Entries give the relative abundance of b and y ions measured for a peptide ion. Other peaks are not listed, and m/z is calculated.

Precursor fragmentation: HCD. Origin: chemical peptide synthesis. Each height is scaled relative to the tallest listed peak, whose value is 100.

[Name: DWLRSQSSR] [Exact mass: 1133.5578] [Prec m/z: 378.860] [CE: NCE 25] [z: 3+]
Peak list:
175.119 (1%)[y1]  302.114 (5%)[b2]  349.183 (3%)[y3]  360.691 (11%)[y6^2]  417.233 (100%)[y7^2]  510.273 (4%)[y8^2]  564.274 (3%)[y5]

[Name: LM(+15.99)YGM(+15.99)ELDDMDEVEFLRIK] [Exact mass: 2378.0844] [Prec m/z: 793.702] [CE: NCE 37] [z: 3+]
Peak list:
147.113 (15%)[y1]  260.197 (9%)[y2]  261.127 (43%)[b2]  338.729 (4%)[y5^2]  416.298 (26%)[y3]  424.190 (4%)[b3]  529.382 (27%)[y4]  574.819 (3%)[y9^2]  628.247 (7%)[b5]  676.450 (74%)[y5]
755.366 (4%)[y12^2]  757.290 (11%)[b6]  805.493 (100%)[y6]  904.561 (52%)[y7]  1033.604 (54%)[y8]  1100.427 (5%)[b9]  1148.631 (51%)[y9]  1279.672 (25%)[y10]  1394.698 (21%)[y11]  1509.725 (30%)[y12]
1622.809 (10%)[y13]  1751.852 (5%)[y14]

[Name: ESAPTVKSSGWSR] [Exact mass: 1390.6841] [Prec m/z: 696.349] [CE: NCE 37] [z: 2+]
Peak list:
175.119 (12%)[y1]  217.082 (9%)[b2]  262.151 (5%)[y2]  288.119 (4%)[b3]  404.209 (11%)[y7^2]  448.230 (3%)[y3]  453.743 (7%)[y8^2]  504.267 (8%)[y9^2]  505.252 (9%)[y4]  552.793 (63%)[y10^2]
588.312 (11%)[y11^2]  592.284 (21%)[y5]  631.828 (4%)[y12^2]  679.316 (100%)[y6]  807.411 (93%)[y7]  906.479 (41%)[y8]  1007.527 (37%)[y9]  1104.580 (56%)[y10]  1175.617 (6%)[y11]

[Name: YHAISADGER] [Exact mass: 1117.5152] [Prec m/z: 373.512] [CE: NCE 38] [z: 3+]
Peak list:
175.119 (45%)[y1]  301.130 (100%)[b2]  304.162 (8%)[y2]  361.183 (74%)[y3]  372.167 (71%)[b3]  476.210 (32%)[y4]  485.251 (3%)[b4]  547.247 (6%)[y5]  572.283 (2%)[b5]  634.279 (2%)[y6]

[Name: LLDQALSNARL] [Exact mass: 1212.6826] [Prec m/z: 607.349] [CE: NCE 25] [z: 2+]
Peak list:
132.102 (12%)[y1]  227.175 (36%)[b2]  288.203 (6%)[y2]  342.202 (18%)[b3]  359.240 (10%)[y3]  436.751 (5%)[y8^2]  470.261 (12%)[b4]  473.283 (18%)[y4]  494.265 (10%)[y9^2]  541.298 (91%)[b5]
541.801 (38%)[b10^2]  550.807 (9%)[y10^2]  560.315 (61%)[y5]  654.382 (11%)[b6]  673.399 (65%)[y6]  744.436 (55%)[y7]  872.495 (25%)[y8]  987.522 (100%)[y9]  1100.606 (9%)[y10]

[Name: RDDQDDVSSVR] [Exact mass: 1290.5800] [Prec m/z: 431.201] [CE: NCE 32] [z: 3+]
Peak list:
175.119 (13%)[y1]  224.629 (2%)[y4^2]  258.114 (1%)[b4^2]  272.135 (4%)[b2]  274.187 (5%)[y2]  361.219 (19%)[y3]  373.141 (2%)[b6^2]  387.162 (29%)[b3]  448.251 (100%)[y4]  515.221 (16%)[b4]
547.320 (19%)[y5]  630.248 (18%)[b5]  662.347 (7%)[y6]  745.275 (65%)[b6]  777.374 (2%)[y7]  844.343 (2%)[b7]

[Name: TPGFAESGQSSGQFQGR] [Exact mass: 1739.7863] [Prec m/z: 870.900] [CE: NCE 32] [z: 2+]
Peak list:
175.119 (7%)[y1]  199.108 (19%)[b2]  232.140 (18%)[y2]  256.129 (33%)[b3]  360.199 (13%)[y3]  403.198 (16%)[b4]  474.235 (14%)[b5]  507.267 (17%)[y4]  603.277 (8%)[b6]  635.326 (4%)[y5]
692.347 (20%)[y6]  779.379 (22%)[y7]  820.377 (37%)[y16^2]  866.411 (54%)[y8]  994.470 (19%)[y9]  1051.492 (64%)[y10]  1138.524 (100%)[y11]  1267.566 (75%)[y12]  1338.603 (79%)[y13]  1485.672 (16%)[y14]
1542.693 (44%)[y15]

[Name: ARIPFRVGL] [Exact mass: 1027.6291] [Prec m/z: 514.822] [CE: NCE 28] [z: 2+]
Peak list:
132.102 (44%)[y1]  189.123 (31%)[y2]  228.146 (33%)[b2]  341.230 (15%)[b3]  344.711 (13%)[y6^2]  371.230 (33%)[b6^2]  401.253 (13%)[y7^2]  420.764 (10%)[b7^2]  688.414 (100%)[y6]  801.498 (69%)[y7]

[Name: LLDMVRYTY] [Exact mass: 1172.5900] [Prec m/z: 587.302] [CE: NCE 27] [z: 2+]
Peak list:
182.081 (7%)[y1]  227.175 (21%)[b2]  283.129 (3%)[y2]  342.202 (12%)[b3]  473.243 (1%)[b4]  496.765 (3%)[b8^2]  602.293 (9%)[y4]  701.362 (13%)[y5]  728.412 (3%)[b6]  832.402 (15%)[y6]
891.476 (4%)[b7]  947.429 (100%)[y7]  992.523 (8%)[b8]  1060.513 (14%)[y8]